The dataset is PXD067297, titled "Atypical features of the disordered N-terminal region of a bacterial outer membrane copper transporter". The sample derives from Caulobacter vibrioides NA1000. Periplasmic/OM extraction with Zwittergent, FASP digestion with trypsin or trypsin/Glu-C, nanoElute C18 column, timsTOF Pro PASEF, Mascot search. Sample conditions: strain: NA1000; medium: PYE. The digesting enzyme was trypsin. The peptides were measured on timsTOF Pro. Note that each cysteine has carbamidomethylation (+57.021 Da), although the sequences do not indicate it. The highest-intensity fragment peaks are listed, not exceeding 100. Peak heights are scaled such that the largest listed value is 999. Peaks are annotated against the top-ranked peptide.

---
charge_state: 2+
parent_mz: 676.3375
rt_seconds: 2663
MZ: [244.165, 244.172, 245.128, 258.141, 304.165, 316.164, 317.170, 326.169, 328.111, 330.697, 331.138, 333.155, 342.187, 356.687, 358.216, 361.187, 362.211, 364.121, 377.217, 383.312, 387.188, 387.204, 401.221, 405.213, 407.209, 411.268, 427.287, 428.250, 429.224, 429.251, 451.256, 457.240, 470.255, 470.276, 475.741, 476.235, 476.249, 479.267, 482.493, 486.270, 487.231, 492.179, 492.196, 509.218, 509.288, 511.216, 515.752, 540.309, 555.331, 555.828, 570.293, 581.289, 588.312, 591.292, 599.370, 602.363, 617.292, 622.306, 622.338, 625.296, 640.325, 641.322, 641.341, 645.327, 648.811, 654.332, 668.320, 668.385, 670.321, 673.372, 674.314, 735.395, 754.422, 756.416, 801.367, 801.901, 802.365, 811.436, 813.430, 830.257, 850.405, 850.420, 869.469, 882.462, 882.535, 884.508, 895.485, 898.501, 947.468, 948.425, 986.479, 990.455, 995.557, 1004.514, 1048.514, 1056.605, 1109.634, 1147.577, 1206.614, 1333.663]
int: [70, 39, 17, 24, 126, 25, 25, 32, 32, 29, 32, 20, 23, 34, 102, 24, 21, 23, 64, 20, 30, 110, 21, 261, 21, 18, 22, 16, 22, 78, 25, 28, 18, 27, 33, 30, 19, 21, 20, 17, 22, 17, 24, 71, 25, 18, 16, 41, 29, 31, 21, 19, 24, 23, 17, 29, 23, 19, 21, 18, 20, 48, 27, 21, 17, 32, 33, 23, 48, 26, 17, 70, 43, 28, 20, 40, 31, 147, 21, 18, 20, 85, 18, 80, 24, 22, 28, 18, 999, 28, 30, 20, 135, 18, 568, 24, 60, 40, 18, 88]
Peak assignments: {"y4+": 509.218, "y5+ +I": 622.306, "y6+ +L": 735.395, "y7+ +D": 850.420, "y8+ +P": 947.468, "y9+ +T": 1048.514, "y10+ +V": 1147.577, "b3+ +FGV": 304.165, "b4+ +T": 405.213, "b6+ +PD": 617.292, "y4-NH3+": 492.196, "y9-H2O++": 515.752, "b4-H2O+": 387.204, "a4+": 377.217, "int. PDL": 326.169}
Leading candidate: FGVTPDLICMAK - 0.99
Bond coverage: 7 of 11
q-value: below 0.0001
Taxon: Caulobacter vibrioides
Likely co-fragmented peptide: MLILAGLGNPEPK, 2+, precursor 676.88. Ions: y2+ 244.165, b3+ 358.216, y6+ 641.322, y8+ 811.436, y9+ 882.462, y10+ 995.557